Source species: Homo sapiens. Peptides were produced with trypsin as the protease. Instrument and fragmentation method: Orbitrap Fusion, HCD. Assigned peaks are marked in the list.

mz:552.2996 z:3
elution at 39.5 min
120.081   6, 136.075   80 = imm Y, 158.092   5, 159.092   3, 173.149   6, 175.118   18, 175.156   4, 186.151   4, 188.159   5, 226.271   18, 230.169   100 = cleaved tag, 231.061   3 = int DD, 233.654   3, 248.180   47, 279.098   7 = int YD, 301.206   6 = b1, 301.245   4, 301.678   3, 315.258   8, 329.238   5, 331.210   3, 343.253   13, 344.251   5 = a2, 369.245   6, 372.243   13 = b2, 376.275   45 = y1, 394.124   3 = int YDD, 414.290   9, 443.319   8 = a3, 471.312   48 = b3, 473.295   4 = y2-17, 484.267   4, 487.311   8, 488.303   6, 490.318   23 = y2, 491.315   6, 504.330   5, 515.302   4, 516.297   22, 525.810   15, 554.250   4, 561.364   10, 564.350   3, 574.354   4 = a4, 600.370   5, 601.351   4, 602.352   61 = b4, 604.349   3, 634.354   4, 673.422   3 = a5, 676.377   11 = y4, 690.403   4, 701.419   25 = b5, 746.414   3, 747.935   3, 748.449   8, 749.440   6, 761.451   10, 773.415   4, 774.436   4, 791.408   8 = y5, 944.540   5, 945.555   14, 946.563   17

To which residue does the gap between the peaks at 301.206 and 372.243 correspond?
Taking the difference yields 71.037, in agreement with alanine (A), residue mass 71.037.

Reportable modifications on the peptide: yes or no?
Yes - a TMT 6/10/11-plex tag on the N-terminus and a TMT 6/10/11-plex tag on K11.

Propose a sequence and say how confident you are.
[TMT6plex]-AAVMVYDDANK[TMT6plex] [99%]

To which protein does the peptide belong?
Protein enabled homolog (ENAH, Q8N8S7), residues 11 to 21.

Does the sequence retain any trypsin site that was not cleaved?
None were missed.